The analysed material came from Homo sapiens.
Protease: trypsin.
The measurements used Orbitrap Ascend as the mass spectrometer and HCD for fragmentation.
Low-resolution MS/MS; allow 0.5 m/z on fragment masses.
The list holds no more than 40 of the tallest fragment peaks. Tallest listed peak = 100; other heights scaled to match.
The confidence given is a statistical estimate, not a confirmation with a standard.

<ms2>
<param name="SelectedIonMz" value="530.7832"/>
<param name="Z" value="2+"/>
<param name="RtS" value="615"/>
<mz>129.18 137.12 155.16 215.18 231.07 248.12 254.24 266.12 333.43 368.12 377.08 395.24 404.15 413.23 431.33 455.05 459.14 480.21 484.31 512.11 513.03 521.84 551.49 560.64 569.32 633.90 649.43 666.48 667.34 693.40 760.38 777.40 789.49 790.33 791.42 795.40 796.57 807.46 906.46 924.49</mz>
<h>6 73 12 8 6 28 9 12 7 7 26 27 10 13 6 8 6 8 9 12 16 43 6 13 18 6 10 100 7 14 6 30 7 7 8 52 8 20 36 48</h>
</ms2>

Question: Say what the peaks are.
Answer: y1 +K[Label:13C(6)15N(2)] at 155.16; y2 +V at 254.24; y5 +SNN at 569.32; y6 +P at 666.48; y7 +E at 795.40; y8 +E at 924.49; b2 +K[Label:13C(6)15N(2)]E at 266.12; b3 +E at 395.24; b6 +PSN at 693.40; b7 +N at 807.46; b8 +V at 906.46; y1-H2O at 137.12; y6-NH3 at 649.43; y7-H2O at 777.40; b2-H2O at 248.12; b3-H2O at 377.08; b7-H2O at 789.49; prec-H2O++ at 521.84; y6 M+1 at 667.34; y7 M+1 at 796.57

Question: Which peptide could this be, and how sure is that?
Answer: K[Label:13C(6)15N(2)]EEPSNNVK[Label:13C(6)15N(2)]
Probability correct: 99%

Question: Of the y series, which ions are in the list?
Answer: y1, y2, y5, y6, y7 and y8.

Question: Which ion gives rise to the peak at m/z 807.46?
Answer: That's b7 at m/z 807.46, in other words the first 7 residues (KEEPSNN), charge 1+.

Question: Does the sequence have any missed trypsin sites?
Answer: The peptide contains none.

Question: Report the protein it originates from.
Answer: Importin subunit beta-1 (KPNB1, Q14974), residues 183 to 191.